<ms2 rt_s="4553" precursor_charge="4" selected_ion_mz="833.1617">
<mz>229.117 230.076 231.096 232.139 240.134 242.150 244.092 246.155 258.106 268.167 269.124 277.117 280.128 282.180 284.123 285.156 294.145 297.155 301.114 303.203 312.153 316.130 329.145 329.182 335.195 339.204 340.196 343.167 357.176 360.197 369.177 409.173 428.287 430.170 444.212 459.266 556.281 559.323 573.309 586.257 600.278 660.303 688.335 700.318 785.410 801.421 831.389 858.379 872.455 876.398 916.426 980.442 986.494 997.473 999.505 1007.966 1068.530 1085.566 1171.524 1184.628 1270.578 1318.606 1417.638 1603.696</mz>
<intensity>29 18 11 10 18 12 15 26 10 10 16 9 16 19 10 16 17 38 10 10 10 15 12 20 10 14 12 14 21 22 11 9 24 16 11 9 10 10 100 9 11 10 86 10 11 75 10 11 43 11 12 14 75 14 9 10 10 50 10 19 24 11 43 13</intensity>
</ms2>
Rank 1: VGAETENVFHDAFWENLSVVVNALDNVNAR
Estimated probability: 0.99
Runners-up: none
Mods: none; Elemental formula: C147H221N41O48; Calculated mass: 3328.6113 Da; Intensity explained: 66%; Bond coverage: 15 of 29; Precursor neutral mass: 3328.618 Da
Annotation: 229.117 = int LD; 230.076 = int DN; 231.096 = int ET; 244.092 = int EN; 246.155 = y2; 258.106 = int GAE; 285.156 = int VNA; 316.130 = int WE; 329.145 = int DNV; 329.182 = a4; 343.167 = y3-NH3; 357.176 = b4; 360.197 = y3; 430.170 = int WEN; 459.266 = y4; 556.281 = y5-NH3; 573.309 = y5; 688.335 = y6; 700.318 = b13-H2O++; 801.421 = y7; 858.379 = b15-NH3++; 872.455 = y8; 980.442 = b17++; 986.494 = y9; 1068.530 = y10-NH3; 1085.566 = y10; 1184.628 = y11; 1270.578 = b12; 1417.638 = b13; 1603.696 = b14

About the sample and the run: Proteolytic enzyme: trypsin. Fragmentation = HCD.